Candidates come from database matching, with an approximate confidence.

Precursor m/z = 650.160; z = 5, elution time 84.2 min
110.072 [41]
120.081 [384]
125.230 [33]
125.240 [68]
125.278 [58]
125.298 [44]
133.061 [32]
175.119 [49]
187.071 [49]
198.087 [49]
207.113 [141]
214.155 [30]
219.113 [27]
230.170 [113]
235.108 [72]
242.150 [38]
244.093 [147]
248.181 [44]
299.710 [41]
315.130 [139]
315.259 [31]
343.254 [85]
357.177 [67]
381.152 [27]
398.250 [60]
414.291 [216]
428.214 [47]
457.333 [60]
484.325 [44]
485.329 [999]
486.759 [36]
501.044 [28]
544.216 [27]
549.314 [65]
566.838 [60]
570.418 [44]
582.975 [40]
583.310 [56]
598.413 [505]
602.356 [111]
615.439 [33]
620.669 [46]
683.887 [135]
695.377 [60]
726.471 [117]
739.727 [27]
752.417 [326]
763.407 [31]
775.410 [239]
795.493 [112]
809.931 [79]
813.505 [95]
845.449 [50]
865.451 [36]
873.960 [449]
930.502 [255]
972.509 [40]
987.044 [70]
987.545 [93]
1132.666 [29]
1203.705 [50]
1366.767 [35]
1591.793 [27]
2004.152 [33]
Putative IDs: {"[TMT6plex]-IAALQSFADQLIGADHYAK[TMT6plex]PEIFNR": "almost certain"}
Chemical formula: C143[13C]8H234N36[15N]2O41
Bond coverage: 18 of 24
Source protein: Spectrin alpha, non-erythrocytic 1 (SPTAN1, A0A8C5BI23)
Protein positions: 1484-1508
Protein's organism: Gadus morhua
Precursor neutral mass: 3245.764 Da
Fragment annotation: 110.072 (imm(H)), 120.081 (imm(F)), 175.119 (y1), 187.071 (int. AD), 207.113 (int. SF-CO), 214.155 (int. LQ-CO), 219.113 (int. FA), 230.170 (intact tag), 235.108 (int. SF), 242.150 (int. LQ), 244.093 (int. DQ), 315.130 (int. ADQ), 315.259 (a1), 343.254 (b1), 357.177 (int. DQL), 381.152 (int. GADH), 414.291 (b2), 428.214 (int. ADQL), 457.333 (a3), 485.329 (b3), 549.314 (y4), 566.838 (y7 2+), 570.418 (a4), 582.975 (y13 3+), 583.310 (y13 3+ iso1), 598.413 (b4), 602.356 (y8 2+), 620.669 (y14 3+), 683.887 (y9 2+), 726.471 (b5), 752.417 (y10 2+), 775.410 (y6), 795.493 (b6-H2O), 809.931 (y11 2+), 813.505 (b6), 845.449 (y12 2+), 865.451 (y13-NH3 2+), 873.960 (y13 2+), 930.502 (y14 2+), 987.044 (y15 2+), 987.545 (y15 2+ iso1), 1132.666 (y7), 1203.705 (y8), 1366.767 (y9)

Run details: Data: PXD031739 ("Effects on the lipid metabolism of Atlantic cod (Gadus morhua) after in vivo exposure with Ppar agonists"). Sampled organism(s): Gadus morhua. The sample: material: liver. Cleavage enzyme: trypsin. Which instrument and fragmentation? Q Exactive and HCD.